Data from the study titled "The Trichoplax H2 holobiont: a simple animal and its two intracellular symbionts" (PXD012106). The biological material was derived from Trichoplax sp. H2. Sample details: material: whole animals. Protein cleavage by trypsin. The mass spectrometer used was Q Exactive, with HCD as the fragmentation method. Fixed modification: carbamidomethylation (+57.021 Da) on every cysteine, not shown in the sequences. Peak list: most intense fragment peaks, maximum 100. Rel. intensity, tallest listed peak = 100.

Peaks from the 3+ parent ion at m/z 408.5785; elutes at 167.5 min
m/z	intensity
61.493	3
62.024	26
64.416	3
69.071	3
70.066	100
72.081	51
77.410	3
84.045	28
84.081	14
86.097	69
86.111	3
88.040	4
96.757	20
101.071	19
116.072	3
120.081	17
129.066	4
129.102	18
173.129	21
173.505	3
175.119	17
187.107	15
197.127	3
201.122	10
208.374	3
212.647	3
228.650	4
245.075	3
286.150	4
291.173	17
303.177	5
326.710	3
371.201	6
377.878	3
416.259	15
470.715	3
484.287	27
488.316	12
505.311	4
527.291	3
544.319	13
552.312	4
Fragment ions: immonium P 70.066, immonium V 72.081, immonium Q-NH3 84.045, immonium L/I 86.097, a1 88.040, immonium Q 101.071, y1 175.119, a2 187.107, internal PV 197.127, y2-NH3 286.150, b5^2 291.173, y2 303.177, b3 371.201, y3 416.259, b4 484.287, y8^2 505.311, y4-NH3 527.291, y4 544.319
Call: DVRLPVQLQR [0.99]
Theoretical neutral mass: 1222.7146 Da
Error: -0.8 ppm
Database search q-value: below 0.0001